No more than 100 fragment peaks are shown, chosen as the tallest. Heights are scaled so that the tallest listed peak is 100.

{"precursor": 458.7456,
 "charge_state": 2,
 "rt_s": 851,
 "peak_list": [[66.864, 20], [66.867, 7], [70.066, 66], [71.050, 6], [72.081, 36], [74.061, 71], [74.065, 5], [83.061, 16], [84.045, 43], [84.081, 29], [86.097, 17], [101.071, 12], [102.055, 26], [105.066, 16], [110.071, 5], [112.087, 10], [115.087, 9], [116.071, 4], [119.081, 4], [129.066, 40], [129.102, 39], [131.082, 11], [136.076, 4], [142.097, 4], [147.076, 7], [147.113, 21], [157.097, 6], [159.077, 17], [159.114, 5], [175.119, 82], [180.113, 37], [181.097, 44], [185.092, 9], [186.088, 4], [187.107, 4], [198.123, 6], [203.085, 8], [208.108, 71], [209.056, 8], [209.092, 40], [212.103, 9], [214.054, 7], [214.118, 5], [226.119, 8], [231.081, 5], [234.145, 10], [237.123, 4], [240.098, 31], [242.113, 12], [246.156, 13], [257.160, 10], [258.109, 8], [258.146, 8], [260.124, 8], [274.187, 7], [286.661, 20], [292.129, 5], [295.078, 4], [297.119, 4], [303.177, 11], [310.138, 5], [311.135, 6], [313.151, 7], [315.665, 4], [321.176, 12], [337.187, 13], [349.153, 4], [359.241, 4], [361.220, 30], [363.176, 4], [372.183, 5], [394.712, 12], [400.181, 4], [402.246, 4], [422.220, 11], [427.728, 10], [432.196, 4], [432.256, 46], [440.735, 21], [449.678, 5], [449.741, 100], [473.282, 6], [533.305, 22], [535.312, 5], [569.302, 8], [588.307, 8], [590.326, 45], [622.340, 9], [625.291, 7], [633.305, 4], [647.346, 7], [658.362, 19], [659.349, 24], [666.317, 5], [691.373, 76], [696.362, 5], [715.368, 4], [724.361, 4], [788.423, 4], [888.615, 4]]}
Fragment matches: 175.119 (y1) | 274.187 (y2) | 361.220 (y3) | 432.256 (y4) | 533.305 (y5) | 590.326 (y6) | 691.373 (y7) | 788.423 (y8) | 226.119 (b2) | 257.160 (y2-17) | 286.661 (y6-18^2) | 337.187 (y7-18^2) | 208.108 (b2-18) | 209.092 (b2-17) | 310.138 (b3-17) | 625.291 (b7-18) | 724.361 (b8-18) | 101.071 (a1) | 198.123 (a2) | 449.741 (parent-18^2) | 131.082 (TG-28 internal) | 159.077 (TG internal) | 159.114 (SV-28 internal) | 187.107 (SV internal) | 242.113 (TGT-18 internal) | 258.146 (ASV internal) | 260.124 (TGT internal) | 70.066 (imm. P) | 72.081 (imm. V) | 74.061 (imm. T) | 84.045 (imm. Q-17) | 112.087 (imm. R-17)
Best match: QPTGTASVR
Certainty: near certain
Error: -0.8 ppm; Explained intensity: 55%; Bonds covered: 8 of 8; Residues whose order the peaks leave open: none

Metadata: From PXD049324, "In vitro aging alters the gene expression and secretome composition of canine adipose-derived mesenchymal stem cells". Source species: Canis lupus familiaris. Conditions of this sample: strain: adipose-derived mesenchymal stem cells; material: secretome (conditioned culture medium); health: healthy donor; medium: serum-free DMEM low glucose, 48 h; extract: TCA/deoxycholate protein precipitation, trypsin digest. Proteins were digested with trypsin. Note that the instrument was Q Exactive Plus.